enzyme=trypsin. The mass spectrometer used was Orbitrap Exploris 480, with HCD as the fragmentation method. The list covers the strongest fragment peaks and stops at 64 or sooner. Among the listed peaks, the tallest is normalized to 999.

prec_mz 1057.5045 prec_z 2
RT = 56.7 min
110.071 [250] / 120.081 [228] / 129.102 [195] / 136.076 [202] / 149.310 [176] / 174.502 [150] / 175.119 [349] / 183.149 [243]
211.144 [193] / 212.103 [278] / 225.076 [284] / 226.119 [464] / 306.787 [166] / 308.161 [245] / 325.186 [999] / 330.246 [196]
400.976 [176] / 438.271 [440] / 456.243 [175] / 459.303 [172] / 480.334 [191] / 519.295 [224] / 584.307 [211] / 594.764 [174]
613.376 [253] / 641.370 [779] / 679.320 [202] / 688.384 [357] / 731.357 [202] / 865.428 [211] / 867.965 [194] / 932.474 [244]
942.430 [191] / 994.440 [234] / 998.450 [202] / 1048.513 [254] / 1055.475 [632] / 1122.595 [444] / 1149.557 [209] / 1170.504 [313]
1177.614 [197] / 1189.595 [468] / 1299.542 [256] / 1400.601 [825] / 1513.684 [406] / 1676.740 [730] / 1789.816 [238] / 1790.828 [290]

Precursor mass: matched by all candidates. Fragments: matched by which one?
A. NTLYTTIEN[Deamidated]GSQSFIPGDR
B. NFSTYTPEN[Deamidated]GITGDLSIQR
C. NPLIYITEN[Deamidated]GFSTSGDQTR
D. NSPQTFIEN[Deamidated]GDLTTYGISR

Answer: C
Match counts for b and y ions: 1 for A, 1 for B, 12 for C and 1 for D.

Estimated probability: 99%
Peak assignments: 120.081 Imm-F; 136.076 Imm-Y; 175.119 y1; 183.149 internal-PL-28; 211.144 internal-PL; 212.103 b2; 308.161 b3-17; 325.186 b3; 438.271 b4; 584.307 b5-17; 998.450 y9; 1055.475 y10; 1170.504 y11; 1299.542 y12; 1400.601 y13; 1513.684 y14; 1676.740 y15; 1789.816 y16; 1790.828 y16 iso1